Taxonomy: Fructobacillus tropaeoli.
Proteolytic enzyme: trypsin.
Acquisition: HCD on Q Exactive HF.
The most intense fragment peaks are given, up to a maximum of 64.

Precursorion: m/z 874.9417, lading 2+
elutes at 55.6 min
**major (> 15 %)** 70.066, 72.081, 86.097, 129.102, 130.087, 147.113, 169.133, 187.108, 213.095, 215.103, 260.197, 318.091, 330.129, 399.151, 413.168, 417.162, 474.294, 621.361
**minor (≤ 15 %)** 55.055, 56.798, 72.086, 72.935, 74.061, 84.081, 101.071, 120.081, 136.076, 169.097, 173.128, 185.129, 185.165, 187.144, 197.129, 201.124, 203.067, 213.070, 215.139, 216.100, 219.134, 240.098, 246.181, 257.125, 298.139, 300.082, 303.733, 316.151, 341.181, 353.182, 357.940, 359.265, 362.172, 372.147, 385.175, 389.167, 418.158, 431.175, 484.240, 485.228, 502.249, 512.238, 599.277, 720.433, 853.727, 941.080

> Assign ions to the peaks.
| m/z | ion |
|---|---|
| 147.113 | y1 +K |
| 260.197 | y2 +I |
| 359.265 | y3 +V |
| 474.294 | y4 +D |
| 621.361 | y5 +F |
| 720.433 | y6 +V |
| 215.103 | b2 +VD |
| 330.129 | b3 +D |
| 417.162 | b4 +S |
| 129.102 | y1-H2O |
| 130.087 | y1-NH3 |
| 399.151 | b4-H2O |
| 512.238 | b5-H2O |
| 187.108 | a2 |
| 389.167 | a4 |
| 173.128 | internal SI-CO |
| 201.124 | internal SI |
| 203.067 | internal DS |
| 257.125 | internal QQ |
| 298.139 | internal DSI-H2O |
| 300.082 | internal DDS-H2O |
| 316.151 | internal DSI |
| 318.091 | internal DDS |
| 362.172 | internal VFD |
| 431.175 | internal DDSI |
| 72.081 | immonium V |
| 84.081 | immonium K-NH3 |
| 86.097 | immonium L/I |
| 101.071 | immonium Q |
| 120.081 | immonium F |

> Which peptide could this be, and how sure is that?
* VDDSIDQQQVFDVIK: almost certain

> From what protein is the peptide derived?
Phenylalanine--tRNA ligase beta subunit (pheT, A0A3F3H4E8), residues 738 to 752.

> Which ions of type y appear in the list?
y1, y2, y3, y4, y5 and y6.